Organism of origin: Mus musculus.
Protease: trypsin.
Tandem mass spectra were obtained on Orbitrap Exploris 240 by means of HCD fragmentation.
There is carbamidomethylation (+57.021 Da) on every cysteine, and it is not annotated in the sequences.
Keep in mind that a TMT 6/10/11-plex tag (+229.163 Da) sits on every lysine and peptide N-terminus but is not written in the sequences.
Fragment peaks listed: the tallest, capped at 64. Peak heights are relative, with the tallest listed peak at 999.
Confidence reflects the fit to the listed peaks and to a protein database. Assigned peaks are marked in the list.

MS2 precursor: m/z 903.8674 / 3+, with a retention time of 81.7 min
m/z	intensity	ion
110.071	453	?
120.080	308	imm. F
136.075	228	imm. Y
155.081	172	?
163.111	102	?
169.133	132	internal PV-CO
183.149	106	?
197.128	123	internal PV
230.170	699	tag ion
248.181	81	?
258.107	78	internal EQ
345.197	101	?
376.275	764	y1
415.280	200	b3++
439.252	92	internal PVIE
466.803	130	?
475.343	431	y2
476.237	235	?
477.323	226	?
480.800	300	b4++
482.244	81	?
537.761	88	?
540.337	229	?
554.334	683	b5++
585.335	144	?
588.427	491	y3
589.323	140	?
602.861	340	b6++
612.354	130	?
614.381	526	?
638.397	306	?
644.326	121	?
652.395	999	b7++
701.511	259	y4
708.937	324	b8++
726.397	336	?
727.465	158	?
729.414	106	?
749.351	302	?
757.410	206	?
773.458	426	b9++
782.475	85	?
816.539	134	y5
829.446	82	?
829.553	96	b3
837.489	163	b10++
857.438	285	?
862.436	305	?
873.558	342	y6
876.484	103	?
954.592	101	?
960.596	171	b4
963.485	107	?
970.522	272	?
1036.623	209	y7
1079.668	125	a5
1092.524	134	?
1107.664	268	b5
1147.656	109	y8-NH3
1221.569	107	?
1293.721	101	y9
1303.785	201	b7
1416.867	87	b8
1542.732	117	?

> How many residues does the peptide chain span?
The peptide has 17 residues.

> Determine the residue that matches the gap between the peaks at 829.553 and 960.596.
Taking the difference yields 131.043, in agreement with methionine (M), residue mass 131.040.

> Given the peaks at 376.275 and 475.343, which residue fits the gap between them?
Between the peaks lies a gap of 99.068, matching valine (V), for which the residue mass is 99.068.

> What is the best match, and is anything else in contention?
LKEMFPVIEQYGDILVK
Confidence: 0.99
Likely co-fragmented peptide: DGPLNMILDDGGDLTNLIHTK/3 at m/z 904.15, with y2 (477.323); b4 (612.354); y3 (614.381); b5 (726.397); y4 (727.465); b6 (857.438); y6 (954.592); b7 (970.522); b13 (1542.732)